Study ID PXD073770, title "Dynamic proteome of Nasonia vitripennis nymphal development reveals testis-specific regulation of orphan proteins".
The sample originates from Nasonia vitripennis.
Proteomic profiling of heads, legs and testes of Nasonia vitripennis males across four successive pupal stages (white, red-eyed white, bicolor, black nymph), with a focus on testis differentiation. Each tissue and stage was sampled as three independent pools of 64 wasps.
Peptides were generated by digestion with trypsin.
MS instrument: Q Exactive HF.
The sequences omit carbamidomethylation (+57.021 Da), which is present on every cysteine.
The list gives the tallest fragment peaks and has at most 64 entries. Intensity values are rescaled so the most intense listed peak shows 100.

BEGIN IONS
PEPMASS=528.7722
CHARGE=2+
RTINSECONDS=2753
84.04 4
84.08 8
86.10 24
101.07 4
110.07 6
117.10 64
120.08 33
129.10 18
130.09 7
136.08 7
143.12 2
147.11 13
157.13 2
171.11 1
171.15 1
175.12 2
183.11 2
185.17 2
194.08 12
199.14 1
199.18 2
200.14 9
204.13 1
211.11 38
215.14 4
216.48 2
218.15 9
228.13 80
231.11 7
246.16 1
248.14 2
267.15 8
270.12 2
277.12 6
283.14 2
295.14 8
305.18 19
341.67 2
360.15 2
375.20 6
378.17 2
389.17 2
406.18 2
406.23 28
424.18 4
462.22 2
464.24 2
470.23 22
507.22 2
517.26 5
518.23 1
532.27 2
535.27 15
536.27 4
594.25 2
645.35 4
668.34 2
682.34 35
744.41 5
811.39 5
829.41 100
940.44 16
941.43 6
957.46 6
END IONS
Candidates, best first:
1. VQFFETSAK | confident
Modifications: none | Chemical formula: C49H73N11O15 | Theoretical neutral mass: 1055.5288 Da | Cleavages seen: 8 of 8 | Observed mass: 1055.530 Da
Annotation: 147.11 y1; 218.15 y2; 305.18 y3; 406.23 y4; 535.27 y5; 682.34 y6; 341.67 y6(2+); 829.41 y7; 957.46 y8; 228.13 b2; 375.20 b3; 129.10 y1-H2O; 130.09 y1-NH3; 517.26 y5-H2O; 811.39 y7-H2O; 940.44 y8-NH3; 470.23 y8-H2O(2+); 211.11 b2-NH3; 200.14 a2; 267.15 int. FF-CO; 277.12 int. FE; 295.14 int. FF; 360.15 int. FET-H2O; 378.17 int. FET; 406.18 int. FFE-H2O; 424.18 int. FFE; 84.04 imm. E-H2O; 84.08 imm. K-NH3; 101.07 imm. Q; 120.08 imm. F